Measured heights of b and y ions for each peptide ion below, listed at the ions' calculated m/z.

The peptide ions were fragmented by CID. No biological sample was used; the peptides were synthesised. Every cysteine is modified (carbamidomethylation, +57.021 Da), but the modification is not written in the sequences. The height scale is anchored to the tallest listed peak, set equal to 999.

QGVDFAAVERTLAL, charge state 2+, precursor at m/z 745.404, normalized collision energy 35
679.857,999 <b13^2>
644.338,759 <b12^2>
702.414,529 <y6>
872.520,500 <y8>
801.483,380 <y7>
943.557,330 <y9>
573.372,300 <y5>
587.796,230 <b11^2>
1205.652,200 <y11>
1090.625,190 <y10>
689.325,140 <b7>
788.394,120 <b8>
618.288,110 <b6>
400.183,80 <b4>
537.272,80 <b10^2>
917.436,80 <b9>
1073.537,80 <b10>
1174.585,70 <b11>
285.156,60 <b3>
1287.669,50 <b12>
417.271,40 <y4>
547.251,40 <b5>
316.223,30 <y3>
681.375,30 <y13^2>
401.245,20 <y7^2>
472.282,20 <y9^2>
603.330,20 <y11^2>
652.864,20 <y12^2>
545.816,10 <y10^2>
1304.721,10 <y12>

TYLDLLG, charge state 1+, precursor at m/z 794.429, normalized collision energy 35
719.397,999 <b6>
606.313,330 <b5>
493.229,90 <b4>
530.318,20 <y5>
378.202,10 <b3>

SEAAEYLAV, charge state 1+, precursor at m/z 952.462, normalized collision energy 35
835.383,999 <b8>
764.346,599 <b7>
651.262,160 <b6>
736.388,100 <y7>
488.199,30 <b5>
465.271,20 <y4>
594.313,20 <y5>
665.350,20 <y6>
865.430,10 <y8>

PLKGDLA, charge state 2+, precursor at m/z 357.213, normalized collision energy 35
312.689,999 <b6^2>
503.282,519 <y5>
616.366,320 <y6>
624.372,230 <b6>
511.287,190 <b5>
339.239,160 <b3>
211.144,140 <b2>
203.139,90 <y2>
256.147,80 <b5^2>
396.261,30 <b4>
375.187,20 <y4>

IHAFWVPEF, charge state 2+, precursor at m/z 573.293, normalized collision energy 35
754.404,999 <b6>
392.182,829 <y3>
491.250,200 <y4>
655.335,120 <b5>
980.499,120 <b8>
851.456,20 <b7>
166.086,10 <y1>
426.232,10 <b7^2>
469.256,10 <b4>